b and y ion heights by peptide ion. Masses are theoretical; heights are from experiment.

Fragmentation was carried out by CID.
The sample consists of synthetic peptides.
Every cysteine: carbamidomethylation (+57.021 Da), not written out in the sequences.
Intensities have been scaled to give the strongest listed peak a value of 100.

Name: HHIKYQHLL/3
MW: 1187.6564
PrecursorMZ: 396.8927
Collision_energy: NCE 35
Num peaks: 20
132.102 6 y1
138.066 2 b2++
245.186 10 y2
258.656 8 b4++
275.125 16 b2
337.187 7 y5++
340.187 28 b5++
382.245 21 y3
388.209 100 b3
401.235 1 y6++
404.217 8 b6++
457.777 11 y7++
472.746 75 b7++
510.303 3 y4
516.304 6 b4
526.306 22 y8++
529.288 72 b8++
673.367 6 y5
679.367 6 b5
807.426 2 b6

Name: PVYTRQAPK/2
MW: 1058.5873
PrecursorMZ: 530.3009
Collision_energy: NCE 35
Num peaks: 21
197.128 15 b2
244.166 33 y2
309.174 1 b5++
315.203 10 y3
350.709 2 y6++
360.192 6 b3
373.203 6 b6++
408.722 20 b7++
432.240 57 y7++
443.261 11 y4
457.248 29 b8++
461.239 5 b4
481.775 41 y8++
599.362 10 y5
617.341 14 b5
700.410 31 y6
745.399 16 b6
816.436 100 b7
863.473 89 y7
913.489 10 b8
962.542 10 y8

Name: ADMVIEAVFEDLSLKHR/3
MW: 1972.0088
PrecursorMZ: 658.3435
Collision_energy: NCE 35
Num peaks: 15
312.178 1 y2
318.112 6 b3
417.180 10 b4
499.275 1 y8++
530.264 6 b5
572.809 5 y9++
622.343 7 y10++
640.389 6 y5
722.383 32 y12++
730.344 2 b7
778.925 100 y13++
828.459 31 y14++
829.412 9 b8
893.980 22 y15++
951.493 2 y16++

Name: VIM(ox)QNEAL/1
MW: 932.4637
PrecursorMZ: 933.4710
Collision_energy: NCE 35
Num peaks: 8
360.195 3 b3
488.254 8 b4
574.283 8 y5
602.297 14 b5
721.319 37 y6
731.339 63 b6
802.376 100 b7
834.403 2 y7

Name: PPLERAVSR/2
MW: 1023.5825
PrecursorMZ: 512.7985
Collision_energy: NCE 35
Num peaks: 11
175.119 37 y1
195.113 16 b2
332.692 16 b6++
425.743 16 b8++
432.257 100 y4
437.239 5 b4
464.272 16 y8++
593.341 84 b5
664.378 26 b6
763.446 68 b7
850.478 58 b8

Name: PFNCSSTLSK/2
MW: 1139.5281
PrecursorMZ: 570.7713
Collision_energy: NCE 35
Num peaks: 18
234.145 11 y2
245.128 19 b2
311.674 1 y6++
347.229 4 y3
359.171 13 b3
391.689 1 y7++
448.277 6 y4
519.202 8 b4
522.245 12 y9++
535.309 18 y5
622.341 18 y6
693.266 1 b6
782.371 32 y7
794.314 2 b7
896.414 100 y8
907.398 4 b8
994.430 3 b9
1043.483 19 y9

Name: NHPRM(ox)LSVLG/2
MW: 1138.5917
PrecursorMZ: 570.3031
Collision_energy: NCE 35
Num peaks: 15
189.123 5 y2
252.109 26 b2
375.224 2 y4
383.195 3 b6++
426.711 19 b7++
444.752 4 y8++
476.245 79 b8++
505.263 1 b4
513.282 7 y9++
532.787 100 b9++
765.382 4 b6
791.444 1 y7
852.414 4 b7
888.497 60 y8
951.483 14 b8

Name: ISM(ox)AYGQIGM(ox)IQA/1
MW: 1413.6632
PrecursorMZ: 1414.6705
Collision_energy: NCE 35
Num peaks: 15
535.254 3 y5
582.259 1 b5
648.339 13 y6
767.339 13 b7
776.397 4 y7
833.419 19 y8
880.423 39 b8
937.445 5 b9
996.482 15 y9
1067.519 15 y10
1084.480 39 b10
1197.564 100 b11
1214.554 11 y11
1301.586 3 y12
1325.623 73 b12

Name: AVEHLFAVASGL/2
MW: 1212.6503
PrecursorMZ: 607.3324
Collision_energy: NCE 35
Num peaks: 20
189.123 6 y2
276.155 11 y3
347.193 46 y4
434.240 1 b8++
446.261 14 y5
457.758 1 y9++
469.758 5 b9++
513.274 12 b10++
517.298 6 y6
522.280 1 y10++
541.785 7 b11++
550.298 6 b5
571.814 3 y11++
664.366 1 y7
697.367 8 b6
768.404 11 b7
867.472 100 b8
938.509 31 b9
1025.542 9 b10
1082.563 3 b11

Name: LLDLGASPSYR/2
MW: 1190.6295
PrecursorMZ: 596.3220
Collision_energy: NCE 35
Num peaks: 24
175.119 3 y1
227.175 12 b2
305.153 2 y5++
338.182 5 y2
340.672 1 y6++
342.202 33 b3
369.182 3 y7++
425.214 3 y3
455.286 21 b4
483.238 21 y9++
512.308 18 b5
522.267 55 y4
539.780 18 y10++
583.345 61 b6
609.299 61 y5
670.377 33 b7
680.336 27 y6
737.358 100 y7
767.430 6 b8
850.442 24 y8
854.462 7 b9
965.469 43 y9
1017.525 5 b10
1078.553 1 y10

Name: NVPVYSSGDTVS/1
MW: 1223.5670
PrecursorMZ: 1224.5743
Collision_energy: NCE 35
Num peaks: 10
573.303 2 b5
652.278 2 y7
660.335 3 b6
747.367 3 b7
815.342 9 y8
919.416 7 b9
1011.463 73 y10
1020.463 19 b10
1110.531 2 y11
1119.532 100 b11